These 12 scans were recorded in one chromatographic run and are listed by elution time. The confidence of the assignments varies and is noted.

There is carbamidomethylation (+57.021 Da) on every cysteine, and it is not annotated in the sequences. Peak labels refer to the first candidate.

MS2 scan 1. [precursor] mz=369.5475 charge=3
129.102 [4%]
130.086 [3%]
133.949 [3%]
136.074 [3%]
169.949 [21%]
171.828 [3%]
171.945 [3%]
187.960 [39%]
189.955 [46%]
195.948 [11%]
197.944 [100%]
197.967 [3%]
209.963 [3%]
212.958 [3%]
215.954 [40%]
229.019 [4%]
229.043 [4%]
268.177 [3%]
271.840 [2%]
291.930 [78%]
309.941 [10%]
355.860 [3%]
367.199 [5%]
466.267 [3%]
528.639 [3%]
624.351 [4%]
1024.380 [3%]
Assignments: 129.102 is y1-H2O; 130.086 is y1-NH3; 136.074 is Y immonium; 268.177 is b2-NH3; 367.199 is y3; 466.267 is y4; 624.351 is b6-NH3
Potential peptides:
* KRPTSAVGYK | tentative, 60%

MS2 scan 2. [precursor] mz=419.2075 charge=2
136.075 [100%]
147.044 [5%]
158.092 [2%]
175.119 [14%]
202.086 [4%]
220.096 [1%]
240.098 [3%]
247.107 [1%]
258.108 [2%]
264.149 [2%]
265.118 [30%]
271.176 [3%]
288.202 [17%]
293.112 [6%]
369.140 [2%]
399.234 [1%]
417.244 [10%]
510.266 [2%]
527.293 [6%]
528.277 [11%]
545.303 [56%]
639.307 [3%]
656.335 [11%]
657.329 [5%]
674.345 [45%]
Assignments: 136.075 is Y immonium; 158.092 is y1-NH3; 175.119 is y1; 240.098 is internal-EAG-H2O; 258.108 is internal-EAG; 264.149 is y5-H2O 2+; 265.118 is a2; 271.176 is y2-NH3; 288.202 is y2; 293.112 is b2; 399.234 is y3-H2O; 417.244 is y3; 527.293 is y5-H2O; 528.277 is y5-NH3; 545.303 is y5; 656.335 is y6-H2O; 674.345 is y6
Potential peptides:
* YEAGEIR | firm, 99%
Mods: none; Intensity explained: 93%; Bonds covered: 5 of 6; Protein match: Solute carrier organic anion transporter family member 3A1 (SLCO3A1, Q9UIG8); Protein positions: 135-141

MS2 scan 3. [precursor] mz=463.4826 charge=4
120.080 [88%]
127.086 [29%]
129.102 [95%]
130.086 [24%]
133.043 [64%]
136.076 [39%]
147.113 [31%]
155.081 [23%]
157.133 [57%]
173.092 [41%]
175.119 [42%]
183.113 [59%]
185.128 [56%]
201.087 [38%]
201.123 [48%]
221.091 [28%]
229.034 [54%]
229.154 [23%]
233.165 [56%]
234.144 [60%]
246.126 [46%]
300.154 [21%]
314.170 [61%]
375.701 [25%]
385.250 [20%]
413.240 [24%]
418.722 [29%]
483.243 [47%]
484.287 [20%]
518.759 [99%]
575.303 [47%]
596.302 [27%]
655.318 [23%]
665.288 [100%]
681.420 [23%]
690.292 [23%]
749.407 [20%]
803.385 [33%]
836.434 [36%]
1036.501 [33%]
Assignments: 129.102 is y1-H2O; 130.086 is y1-NH3; 133.043 is C(cam) immonium; 147.113 is y1; 157.133 is a2; 185.128 is b2; 234.144 is y2; 300.154 is internal-AEV; 314.170 is b3; 413.240 is b4; 418.722 is y7 2+; 483.243 is y8 2+; 484.287 is y4; 518.759 is y9 2+; 575.303 is y10 2+; 655.318 is y11 2+; 749.407 is y6; 836.434 is y7
Potential peptides:
* LAEVECLAESHQHLSK | firm, 99%
Mods: only the fixed ones; Intensity explained: 48%; Bonds covered: 12 of 15; Protein match: Chromodomain-helicase-DNA-binding protein 5 (CHD5, Q8TDI0); Protein positions: 1829-1844

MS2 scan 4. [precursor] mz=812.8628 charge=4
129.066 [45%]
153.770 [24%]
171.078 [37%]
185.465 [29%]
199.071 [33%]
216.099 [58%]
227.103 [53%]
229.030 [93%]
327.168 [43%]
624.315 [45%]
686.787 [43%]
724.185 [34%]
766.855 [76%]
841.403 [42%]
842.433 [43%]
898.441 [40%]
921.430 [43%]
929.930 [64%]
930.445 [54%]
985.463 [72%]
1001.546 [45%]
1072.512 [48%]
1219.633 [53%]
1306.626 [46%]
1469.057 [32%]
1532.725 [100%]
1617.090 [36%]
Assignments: 199.071 is b2-NH3; 216.099 is b2; 227.103 is internal-PE; 327.168 is internal-PTQ; 686.787 is b13-H2O 2+; 766.855 is y14 2+; 841.403 is y7; 898.441 is y8; 921.430 is y17-NH3 2+; 929.930 is y17 2+; 985.463 is y9; 1072.512 is y10; 1306.626 is y12; 1532.725 is y14
Potential peptides:
* TNSDSALHQSTM[Oxidation]TPTQPESFSSGSQDVHQK | good, 90%
Mods: oxidation on M12; Intensity explained: 57%; Bonds covered: 8 of 29; Protein match: CREB-regulated transcription coactivator 1 (CRTC1, Q6UUV9); Protein positions: 149-178

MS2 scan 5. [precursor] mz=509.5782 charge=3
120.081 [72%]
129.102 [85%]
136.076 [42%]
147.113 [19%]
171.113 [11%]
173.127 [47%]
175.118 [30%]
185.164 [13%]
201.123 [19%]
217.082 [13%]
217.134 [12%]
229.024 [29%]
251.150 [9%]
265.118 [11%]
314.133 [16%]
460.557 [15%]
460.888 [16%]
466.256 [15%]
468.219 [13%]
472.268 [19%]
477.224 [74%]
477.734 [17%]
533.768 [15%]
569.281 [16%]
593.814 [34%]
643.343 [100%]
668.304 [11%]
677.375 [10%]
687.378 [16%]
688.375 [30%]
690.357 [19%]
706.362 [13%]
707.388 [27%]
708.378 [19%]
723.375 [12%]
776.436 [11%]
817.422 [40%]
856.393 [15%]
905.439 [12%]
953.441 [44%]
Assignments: 120.081 is F immonium; 175.118 is y1; 217.134 is a2; 314.133 is internal-PTD; 460.557 is y12 3+; 460.888 is y12 3+ 13C; 468.219 is y8-H2O 2+; 477.224 is y8 2+; 533.768 is y9 2+; 569.281 is y4; 668.304 is b12-NH3 2+; 856.393 is y7; 953.441 is y8
Potential peptides:
* FPTDLPGTEEHQR | good, 90%
Mods: none; Intensity explained: 33%; Bonds covered: 6 of 12; Protein match: Potassium voltage-gated channel subfamily B member 2 (KCNB2, Q92953); Protein positions: 633-645

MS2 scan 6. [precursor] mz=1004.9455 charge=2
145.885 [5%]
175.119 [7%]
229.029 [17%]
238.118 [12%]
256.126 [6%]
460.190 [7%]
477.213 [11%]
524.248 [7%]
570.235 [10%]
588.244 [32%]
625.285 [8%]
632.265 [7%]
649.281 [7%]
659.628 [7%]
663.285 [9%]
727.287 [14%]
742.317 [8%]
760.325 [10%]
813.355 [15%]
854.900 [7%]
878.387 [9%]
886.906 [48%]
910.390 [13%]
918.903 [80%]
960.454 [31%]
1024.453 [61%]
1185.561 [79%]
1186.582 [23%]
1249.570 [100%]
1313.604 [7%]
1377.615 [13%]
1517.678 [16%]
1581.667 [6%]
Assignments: 175.119 is y1; 238.118 is internal-APS-H2O; 256.126 is internal-APS; 588.244 is internal-PSAGM[Oxidation]Q; 625.285 is y11 2+; 632.265 is b7; 663.285 is y6-CH4SO; 727.287 is y6; 742.317 is b8-H2O; 760.325 is b8; 886.906 is y17-CH4SO 2+; 910.390 is y8-NH3; 918.903 is y17 2+; 960.454 is y9-CH4SO; 1024.453 is y9; 1185.561 is y11-CH4SO; 1249.570 is y11; 1377.615 is y12; 1517.678 is y14-CH4SO; 1581.667 is y14
Potential peptides:
* TAPSAGM[Oxidation]QPQPSLCSSAM[Oxidation]R | good, 90%
Mods: oxidation on M7 and oxidation on M18; Intensity explained: 81%; Bonds covered: 7 of 18; Protein match: Calcium/calmodulin-dependent protein kinase type II subunit gamma (CAMK2G, Q13555); Protein positions: 408-426

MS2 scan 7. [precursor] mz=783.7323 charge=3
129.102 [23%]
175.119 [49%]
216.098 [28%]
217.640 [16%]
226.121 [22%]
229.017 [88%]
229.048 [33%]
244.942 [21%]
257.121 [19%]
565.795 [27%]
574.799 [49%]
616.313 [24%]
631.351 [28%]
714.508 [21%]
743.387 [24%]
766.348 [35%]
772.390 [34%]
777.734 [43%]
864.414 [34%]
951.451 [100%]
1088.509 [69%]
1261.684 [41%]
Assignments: 175.119 is y1; 565.795 is b11-H2O 2+; 574.799 is b11 2+; 616.313 is y5; 631.351 is b12 2+; 743.387 is b14 2+; 772.390 is y13 2+; 777.734 is precursor-H2O 3+; 864.414 is y7; 951.451 is y8; 1088.509 is y9; 1261.684 is b12
Potential peptides:
* GPGGRPHFLTQLHSTFQTPDR | good, 90%
Mods: none; Intensity explained: 63%; Bonds covered: 7 of 20; Protein match: Protein kinase C gamma type (PRKCG, P05129); Protein positions: 409-429

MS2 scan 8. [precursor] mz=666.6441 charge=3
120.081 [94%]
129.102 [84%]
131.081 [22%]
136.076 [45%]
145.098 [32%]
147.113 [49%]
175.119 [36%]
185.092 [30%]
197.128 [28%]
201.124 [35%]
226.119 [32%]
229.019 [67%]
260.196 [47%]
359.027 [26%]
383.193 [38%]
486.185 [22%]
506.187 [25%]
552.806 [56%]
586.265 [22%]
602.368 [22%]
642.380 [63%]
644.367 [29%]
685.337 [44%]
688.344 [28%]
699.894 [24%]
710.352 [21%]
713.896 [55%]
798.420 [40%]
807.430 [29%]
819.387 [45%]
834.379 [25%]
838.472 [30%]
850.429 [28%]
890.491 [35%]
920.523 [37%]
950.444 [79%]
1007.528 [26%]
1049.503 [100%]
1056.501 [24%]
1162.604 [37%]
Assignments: 120.081 is F immonium; 136.076 is Y immonium; 145.098 is a2; 175.119 is y1; 506.187 is internal-FDNE; 688.344 is y5; 819.387 is y6; 834.379 is y13 2+; 950.444 is y7; 1049.503 is y8; 1162.604 is y9
Potential peptides:
* ATGTFDNEIVMMNHVYR | good, 90%
Mods: none; Intensity explained: 34%; Bonds covered: 7 of 16; Protein match: Microtubule-associated serine/threonine-protein kinase 3 (MAST3, O60307); Protein positions: 161-177

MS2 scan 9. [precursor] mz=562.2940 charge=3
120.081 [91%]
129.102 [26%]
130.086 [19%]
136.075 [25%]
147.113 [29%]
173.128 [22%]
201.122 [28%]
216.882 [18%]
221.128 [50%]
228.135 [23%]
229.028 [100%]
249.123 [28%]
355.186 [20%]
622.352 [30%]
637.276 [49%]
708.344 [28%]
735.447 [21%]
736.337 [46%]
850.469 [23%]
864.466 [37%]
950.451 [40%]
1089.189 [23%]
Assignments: 120.081 is F immonium; 129.102 is y1-H2O; 130.086 is y1-NH3; 136.075 is Y immonium; 147.113 is y1; 173.128 is internal-TV-CO; 201.122 is internal-TV; 622.352 is y5; 637.276 is b5; 708.344 is a6; 735.447 is y6; 736.337 is b6; 850.469 is y7; 950.451 is b8
Potential peptides:
* MRYEGVVDIFQTVK | good, 90%
Mods: none; Intensity explained: 61%; Bonds covered: 6 of 13

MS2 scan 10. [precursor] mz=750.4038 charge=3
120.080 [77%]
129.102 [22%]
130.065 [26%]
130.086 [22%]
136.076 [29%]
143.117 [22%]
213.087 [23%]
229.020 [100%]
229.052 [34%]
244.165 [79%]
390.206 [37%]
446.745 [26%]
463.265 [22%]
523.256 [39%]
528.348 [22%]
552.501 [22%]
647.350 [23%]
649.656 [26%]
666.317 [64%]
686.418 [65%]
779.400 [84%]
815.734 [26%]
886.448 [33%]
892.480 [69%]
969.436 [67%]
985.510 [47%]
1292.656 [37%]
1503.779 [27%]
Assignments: 129.102 is y1-H2O; 130.086 is y1-NH3; 244.165 is y2; 390.206 is b7 2+; 446.745 is b8 2+; 666.317 is b6; 779.400 is b7; 886.448 is y8; 892.480 is b8; 985.510 is y9
Potential peptides:
* AHETNLLIATSIVEEGVDIPK | good, 90%
Mods: none; Intensity explained: 41%; Bonds covered: 6 of 20; Protein match: Endoribonuclease Dicer (DICER1, Q9UPY3); Protein positions: 510-530

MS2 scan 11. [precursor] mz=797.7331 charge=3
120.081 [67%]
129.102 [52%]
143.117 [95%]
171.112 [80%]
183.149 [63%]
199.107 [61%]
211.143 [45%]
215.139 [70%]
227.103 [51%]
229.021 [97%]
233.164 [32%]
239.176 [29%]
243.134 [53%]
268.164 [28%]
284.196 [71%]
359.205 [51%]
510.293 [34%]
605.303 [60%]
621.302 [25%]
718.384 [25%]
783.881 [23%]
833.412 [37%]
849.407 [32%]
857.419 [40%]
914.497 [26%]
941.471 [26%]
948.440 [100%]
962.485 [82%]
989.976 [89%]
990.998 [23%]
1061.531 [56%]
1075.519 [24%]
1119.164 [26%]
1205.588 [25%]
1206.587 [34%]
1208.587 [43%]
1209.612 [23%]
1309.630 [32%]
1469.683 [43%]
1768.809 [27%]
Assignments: 120.081 is F immonium; 129.102 is y1-H2O; 143.117 is a2; 171.112 is b2; 183.149 is internal-PL-CO; 199.107 is internal-EP-CO; 211.143 is internal-PL; 215.139 is internal-LE-CO; 227.103 is internal-EP; 243.134 is internal-LE; 268.164 is internal-PLG; 284.196 is b3; 510.293 is b5; 605.303 is y5; 718.384 is y6; 833.412 is y7; 941.471 is y16 2+; 948.440 is y8; 989.976 is y17 2+; 1061.531 is y9; 1208.587 is y10; 1309.630 is y11; 1469.683 is y12; 1768.809 is y15
Potential peptides:
* GLLEPLGLECTFIDDISAYHK | firm, 99%
Mods: only the fixed ones; Intensity explained: 69%; Bonds covered: 13 of 20; Protein match: Protein-arginine deiminase type-2 (PADI2, Q9Y2J8); Protein positions: 620-640

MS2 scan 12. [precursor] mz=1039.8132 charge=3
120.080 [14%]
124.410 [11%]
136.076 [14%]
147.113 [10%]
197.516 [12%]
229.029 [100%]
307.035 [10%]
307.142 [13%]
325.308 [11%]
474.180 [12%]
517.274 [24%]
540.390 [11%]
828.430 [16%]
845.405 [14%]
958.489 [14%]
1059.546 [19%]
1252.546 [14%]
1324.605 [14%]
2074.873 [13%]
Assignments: 120.080 is F immonium; 147.113 is y1; 307.142 is y2; 517.274 is y4; 845.405 is y7; 958.489 is y8; 1059.546 is y9; 1252.546 is b11
Potential peptides:
* TQDHDENVALEACEFWLTLAEQPICK | good, 90%
Mods: only the fixed ones; Intensity explained: 35%; Bonds covered: 7 of 25; Protein match: Transportin-2 (TNPO2, O14787); Protein positions: 263-288

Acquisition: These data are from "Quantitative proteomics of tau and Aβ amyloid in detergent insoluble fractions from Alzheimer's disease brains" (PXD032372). The sample was taken from Homo sapiens. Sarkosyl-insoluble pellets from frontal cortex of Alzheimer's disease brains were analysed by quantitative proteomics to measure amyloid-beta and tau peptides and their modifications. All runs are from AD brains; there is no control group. Sample details: material: frontal cortex; clinical group: Alzheimer's disease. Proteolysis was carried out with trypsin. Acquisition: HCD on Orbitrap Eclipse.